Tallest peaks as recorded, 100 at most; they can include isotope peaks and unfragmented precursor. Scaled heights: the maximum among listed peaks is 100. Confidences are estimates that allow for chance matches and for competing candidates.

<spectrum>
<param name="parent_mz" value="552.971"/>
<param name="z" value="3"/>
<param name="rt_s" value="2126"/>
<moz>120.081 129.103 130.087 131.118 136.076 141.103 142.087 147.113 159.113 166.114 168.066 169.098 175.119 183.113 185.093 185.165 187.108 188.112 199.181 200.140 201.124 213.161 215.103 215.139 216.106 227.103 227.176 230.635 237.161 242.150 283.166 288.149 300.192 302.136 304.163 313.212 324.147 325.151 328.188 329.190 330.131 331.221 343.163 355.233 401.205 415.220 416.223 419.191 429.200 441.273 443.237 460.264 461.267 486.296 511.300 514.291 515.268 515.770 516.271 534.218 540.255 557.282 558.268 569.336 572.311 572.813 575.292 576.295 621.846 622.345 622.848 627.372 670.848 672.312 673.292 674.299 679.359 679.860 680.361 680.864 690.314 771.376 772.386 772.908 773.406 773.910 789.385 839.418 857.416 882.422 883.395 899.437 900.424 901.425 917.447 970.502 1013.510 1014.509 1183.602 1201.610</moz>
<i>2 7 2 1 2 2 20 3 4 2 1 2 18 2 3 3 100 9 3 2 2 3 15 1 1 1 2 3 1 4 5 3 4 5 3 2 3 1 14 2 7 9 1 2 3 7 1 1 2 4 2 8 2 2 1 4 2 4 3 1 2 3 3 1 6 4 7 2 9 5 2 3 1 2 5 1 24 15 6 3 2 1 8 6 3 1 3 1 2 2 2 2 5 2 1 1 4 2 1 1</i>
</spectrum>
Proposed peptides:
1) LK(+58.01)DVLLQVDDERR 0.75
Measured neutral mass: 1655.891 Da
Peak assignments: 175.119 (y_1); 331.221 (y_2); 166.114 (y_2++); 460.264 (y_3); 230.635 (y_3++); 575.292 (y_4); 288.149 (y_4++); 690.314 (y_5); 789.385 (y_6); 917.447 (y_7); 515.770 (y_8++); 572.311 (y_9++); 621.846 (y_10++); 679.359 (y_11++); 300.192 (b_2); 415.220 (b_3); 514.291 (b_4); 627.372 (b_5); 313.212 (y_2-H2O); 443.237 (y_3-NH3); 557.282 (y_4-H2O); 558.268 (y_4-NH3); 672.312 (y_5-H2O); 673.292 (y_5-NH3); 771.376 (y_6-H2O); 899.437 (y_7-H2O); 900.424 (y_7-NH3); 1013.510 (y_8-NH3); 670.848 (y_11-NH3++); 283.166 (b_2-NH3); 142.087 (b_2-NH3++); 486.296 (a_4); 328.188 (internal DVL); 330.131 (internal VDD); 343.163 (internal QVD); 355.233 (internal LLQ); 401.205 (internal K(+58.01)DV); 441.273 (internal DVLL); 329.190 (internal DVL 13C); 416.223 (b_3 13C); 461.267 (y_3 13C); 516.271 (y_8++ 13C); 572.813 (y_9++ 13C); 576.295 (y_4 13C); 622.345 (y_10++ 13C); 622.848 (y_10++ 13C2); 674.299 (y_5-NH3 13C); 679.860 (y_11++ 13C); 680.361 (y_11++ 13C2); 680.864 (y_11++ 13C3); 901.425 (y_7-NH3 13C); 1014.509 (y_8-NH3 13C)

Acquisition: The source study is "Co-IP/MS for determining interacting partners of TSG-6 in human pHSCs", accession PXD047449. The sample was obtained from Homo sapiens. Sample details: material: primary hepatic stellate cells; treatment: vehicle (PBS); time: 1 h; extract: anti-His tag co-immunoprecipitation. Proteolytic enzyme: trypsin. Precursors were fragmented using HCD; instrument: Orbitrap Fusion.